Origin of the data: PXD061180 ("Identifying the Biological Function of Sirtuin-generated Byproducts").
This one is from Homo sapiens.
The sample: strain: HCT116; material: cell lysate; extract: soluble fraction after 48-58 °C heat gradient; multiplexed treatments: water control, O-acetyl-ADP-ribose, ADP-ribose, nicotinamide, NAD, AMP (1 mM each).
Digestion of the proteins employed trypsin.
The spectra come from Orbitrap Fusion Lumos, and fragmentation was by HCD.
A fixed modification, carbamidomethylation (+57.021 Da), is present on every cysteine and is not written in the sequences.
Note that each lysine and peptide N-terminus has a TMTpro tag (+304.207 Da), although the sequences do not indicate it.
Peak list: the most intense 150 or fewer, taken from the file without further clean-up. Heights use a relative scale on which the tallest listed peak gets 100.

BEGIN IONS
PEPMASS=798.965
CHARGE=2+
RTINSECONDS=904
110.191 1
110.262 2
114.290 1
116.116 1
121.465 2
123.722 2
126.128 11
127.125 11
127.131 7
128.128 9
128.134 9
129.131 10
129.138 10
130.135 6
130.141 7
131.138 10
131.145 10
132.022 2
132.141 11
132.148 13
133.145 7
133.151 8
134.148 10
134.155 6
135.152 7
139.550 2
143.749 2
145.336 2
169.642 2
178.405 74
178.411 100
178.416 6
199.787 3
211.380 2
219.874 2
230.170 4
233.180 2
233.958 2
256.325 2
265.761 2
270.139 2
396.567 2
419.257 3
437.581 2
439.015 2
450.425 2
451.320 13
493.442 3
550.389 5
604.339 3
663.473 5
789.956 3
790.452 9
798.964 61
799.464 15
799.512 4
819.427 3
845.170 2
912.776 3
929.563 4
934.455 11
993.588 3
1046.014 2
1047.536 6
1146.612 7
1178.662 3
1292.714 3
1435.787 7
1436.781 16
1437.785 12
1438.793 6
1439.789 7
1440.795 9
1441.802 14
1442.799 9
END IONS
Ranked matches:
1. NGQSQDLVK (near certain)
Molecular formula: C56[13C]14H119N15[15N]4O22 | Theoretical neutral mass: 1595.9128 Da | Cleavages seen: 6 of 8 | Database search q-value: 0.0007 | Protein's organism: Homo sapiens | Observed mass: 1595.915 Da | Order not shown by the fragments: G2-Q3, S4-Q5
What each peak is:
  126.128 reporter
  127.125 reporter
  127.131 reporter
  128.128 reporter
  128.134 reporter
  129.131 reporter
  129.138 reporter
  130.135 reporter
  130.141 reporter
  131.138 reporter
  131.145 reporter
  132.141 reporter
  132.148 reporter
  133.145 reporter
  133.151 reporter
  134.148 reporter
  134.155 reporter
  135.152 reporter
  419.257 b1
  451.320 y1
  550.389 y2
  604.339 b3
  663.473 y3
  789.956 p-H2O²⁺
  790.452 p-NH3²⁺
  798.964 p²⁺
  799.464 p²⁺ M+1
  819.427 b5
  934.455 b6
  993.588 y6
  1047.536 b7
  1146.612 b8
  1178.662 y8